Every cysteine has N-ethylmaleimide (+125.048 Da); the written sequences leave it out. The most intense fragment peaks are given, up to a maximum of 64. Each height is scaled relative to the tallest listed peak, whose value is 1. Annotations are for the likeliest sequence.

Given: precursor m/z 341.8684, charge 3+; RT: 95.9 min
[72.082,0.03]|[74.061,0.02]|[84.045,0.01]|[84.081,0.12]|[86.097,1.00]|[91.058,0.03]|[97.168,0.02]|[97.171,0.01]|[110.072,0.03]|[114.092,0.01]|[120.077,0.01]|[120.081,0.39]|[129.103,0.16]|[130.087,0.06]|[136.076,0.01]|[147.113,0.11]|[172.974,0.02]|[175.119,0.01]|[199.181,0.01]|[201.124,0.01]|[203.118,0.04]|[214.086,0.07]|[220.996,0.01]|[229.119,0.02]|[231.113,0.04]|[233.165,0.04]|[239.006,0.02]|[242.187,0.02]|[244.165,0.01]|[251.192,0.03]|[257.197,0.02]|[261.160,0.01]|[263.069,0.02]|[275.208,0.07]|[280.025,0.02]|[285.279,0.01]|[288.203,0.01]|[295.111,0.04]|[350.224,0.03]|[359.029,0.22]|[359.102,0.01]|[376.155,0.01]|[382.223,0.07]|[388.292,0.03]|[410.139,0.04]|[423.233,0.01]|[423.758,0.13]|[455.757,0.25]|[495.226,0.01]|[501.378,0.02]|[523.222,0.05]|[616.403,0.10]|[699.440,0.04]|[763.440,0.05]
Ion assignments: 74.061 = y1++; 84.081 = K-NH3 immonium; 86.097 = L/I immonium; 120.081 = F immonium; 129.103 = y1-H2O; 130.087 = y1-NH3; 147.113 = y1; 201.124 = int(DL-CO); 229.119 = int(DL); 233.165 = a2; 242.187 = int(IK); 251.192 = y4++; 257.197 = y2-H2O; 261.160 = b2; 263.069 = int(M[Oxidation]D); 275.208 = y2; 295.111 = int(FM[Oxidation]); 350.224 = y6-CH4SO++; 376.155 = int(M[Oxidation]DL); 382.223 = y6++; 388.292 = y3; 410.139 = int(FM[Oxidation]D); 423.758 = y7-CH4SO++; 455.757 = y7++; 495.226 = a4; 501.378 = y4; 523.222 = b4; 616.403 = y5; 699.440 = y6-CH4SO; 763.440 = y6
Leading candidate: IFM[Oxidation]DLIKK
Conf.: secure, 99%
Other possibilities: none close
Modifications: oxidation on M3 | Chemical formula: C48H82N10O12S | Theoretical neutral mass: 1022.5834 Da | Error: -0.1 ppm | Explained intensity: 81% | From protein: Protein virilizer (vir, Q9W1R5) | Residues: 915-922 | Taxon: Drosophila melanogaster

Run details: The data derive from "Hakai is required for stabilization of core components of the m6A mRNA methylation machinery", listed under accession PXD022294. The biological source of the sample is Drosophila melanogaster. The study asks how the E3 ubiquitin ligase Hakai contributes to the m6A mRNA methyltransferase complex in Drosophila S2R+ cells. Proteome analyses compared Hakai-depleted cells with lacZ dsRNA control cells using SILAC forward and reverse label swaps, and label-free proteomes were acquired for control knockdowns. The sample: strain: S2R+; material: cells; genotype: control knockdown (lacZ dsRNA). The protein sample was treated with trypsin for digestion. Instrument: Q Exactive Plus, HCD.